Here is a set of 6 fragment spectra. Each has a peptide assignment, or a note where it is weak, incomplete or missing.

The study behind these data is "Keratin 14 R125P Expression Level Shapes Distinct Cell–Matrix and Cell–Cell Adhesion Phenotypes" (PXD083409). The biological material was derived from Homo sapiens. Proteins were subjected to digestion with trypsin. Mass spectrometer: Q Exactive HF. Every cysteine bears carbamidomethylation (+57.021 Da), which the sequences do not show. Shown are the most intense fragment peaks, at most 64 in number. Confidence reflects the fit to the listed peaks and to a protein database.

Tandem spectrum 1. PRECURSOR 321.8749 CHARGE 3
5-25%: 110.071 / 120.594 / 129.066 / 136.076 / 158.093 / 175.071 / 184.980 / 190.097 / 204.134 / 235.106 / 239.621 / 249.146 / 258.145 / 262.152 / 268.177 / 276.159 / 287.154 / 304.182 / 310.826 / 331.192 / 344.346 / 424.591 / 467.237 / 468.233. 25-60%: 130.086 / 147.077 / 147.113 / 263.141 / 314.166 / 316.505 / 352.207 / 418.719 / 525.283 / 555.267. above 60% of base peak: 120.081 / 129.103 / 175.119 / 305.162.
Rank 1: no reliable match

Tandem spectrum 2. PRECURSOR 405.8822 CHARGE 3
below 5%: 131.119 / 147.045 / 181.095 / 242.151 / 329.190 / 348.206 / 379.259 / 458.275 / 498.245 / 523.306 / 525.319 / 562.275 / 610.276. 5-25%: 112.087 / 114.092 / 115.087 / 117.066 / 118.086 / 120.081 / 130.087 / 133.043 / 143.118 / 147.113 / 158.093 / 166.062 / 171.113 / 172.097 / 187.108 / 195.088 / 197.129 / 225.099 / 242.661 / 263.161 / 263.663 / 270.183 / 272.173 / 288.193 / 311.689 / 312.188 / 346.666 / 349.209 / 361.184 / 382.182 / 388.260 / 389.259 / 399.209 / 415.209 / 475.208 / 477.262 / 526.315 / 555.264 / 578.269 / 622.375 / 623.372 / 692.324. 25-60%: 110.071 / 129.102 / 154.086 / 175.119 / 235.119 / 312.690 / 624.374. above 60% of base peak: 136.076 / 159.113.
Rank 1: KGTARFGHEGR, 40%; none of these, 60%
Peaks accounted for: 110.071 -> immonium H, 112.087 -> immonium R-NH3, 120.081 -> immonium F, 158.093 -> y(1)-NH3, 175.119 -> y(1), 181.095 -> y(3)++, 361.184 -> y(3), 498.245 -> y(4), 555.264 -> y(5)

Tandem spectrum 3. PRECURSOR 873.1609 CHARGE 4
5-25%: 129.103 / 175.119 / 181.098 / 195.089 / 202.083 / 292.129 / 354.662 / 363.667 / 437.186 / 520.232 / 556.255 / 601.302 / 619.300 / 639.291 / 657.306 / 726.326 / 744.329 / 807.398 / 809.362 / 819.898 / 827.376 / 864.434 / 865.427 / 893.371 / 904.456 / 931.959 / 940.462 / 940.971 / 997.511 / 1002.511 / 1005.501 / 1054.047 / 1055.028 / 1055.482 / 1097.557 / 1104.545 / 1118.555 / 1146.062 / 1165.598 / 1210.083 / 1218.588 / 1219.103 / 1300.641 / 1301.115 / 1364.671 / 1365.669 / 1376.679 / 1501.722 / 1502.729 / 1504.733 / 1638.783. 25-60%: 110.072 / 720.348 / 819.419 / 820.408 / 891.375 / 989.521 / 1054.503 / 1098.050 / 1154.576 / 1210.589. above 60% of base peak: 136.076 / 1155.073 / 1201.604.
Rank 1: unidentified

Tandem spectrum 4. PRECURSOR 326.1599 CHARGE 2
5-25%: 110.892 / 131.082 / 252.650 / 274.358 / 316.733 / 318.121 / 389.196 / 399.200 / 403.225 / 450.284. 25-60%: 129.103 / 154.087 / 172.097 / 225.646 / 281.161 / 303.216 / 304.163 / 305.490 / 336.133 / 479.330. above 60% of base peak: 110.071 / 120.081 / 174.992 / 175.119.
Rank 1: unidentified

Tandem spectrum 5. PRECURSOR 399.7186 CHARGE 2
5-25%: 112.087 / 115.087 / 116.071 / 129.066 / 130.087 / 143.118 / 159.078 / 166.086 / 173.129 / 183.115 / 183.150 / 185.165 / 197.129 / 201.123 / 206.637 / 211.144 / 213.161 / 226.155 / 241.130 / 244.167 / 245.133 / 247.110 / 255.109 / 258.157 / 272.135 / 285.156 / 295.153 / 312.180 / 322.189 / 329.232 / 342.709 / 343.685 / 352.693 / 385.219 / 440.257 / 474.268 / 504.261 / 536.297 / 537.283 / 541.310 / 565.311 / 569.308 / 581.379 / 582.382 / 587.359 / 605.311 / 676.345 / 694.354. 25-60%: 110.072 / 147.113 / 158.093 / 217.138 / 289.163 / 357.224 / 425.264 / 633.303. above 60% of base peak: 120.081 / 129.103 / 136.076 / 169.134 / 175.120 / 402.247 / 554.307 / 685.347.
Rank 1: not identified

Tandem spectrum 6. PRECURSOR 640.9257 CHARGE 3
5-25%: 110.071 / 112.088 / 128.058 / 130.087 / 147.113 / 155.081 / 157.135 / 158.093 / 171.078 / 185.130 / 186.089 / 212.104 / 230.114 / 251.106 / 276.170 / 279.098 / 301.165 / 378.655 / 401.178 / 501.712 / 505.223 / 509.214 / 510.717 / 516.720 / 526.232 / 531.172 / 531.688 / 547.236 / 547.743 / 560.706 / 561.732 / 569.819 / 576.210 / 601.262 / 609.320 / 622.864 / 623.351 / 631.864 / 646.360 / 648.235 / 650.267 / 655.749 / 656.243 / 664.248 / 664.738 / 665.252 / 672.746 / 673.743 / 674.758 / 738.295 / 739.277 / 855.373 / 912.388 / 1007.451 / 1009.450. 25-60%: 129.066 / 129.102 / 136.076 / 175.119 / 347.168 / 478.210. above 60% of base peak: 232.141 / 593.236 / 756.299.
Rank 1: unassigned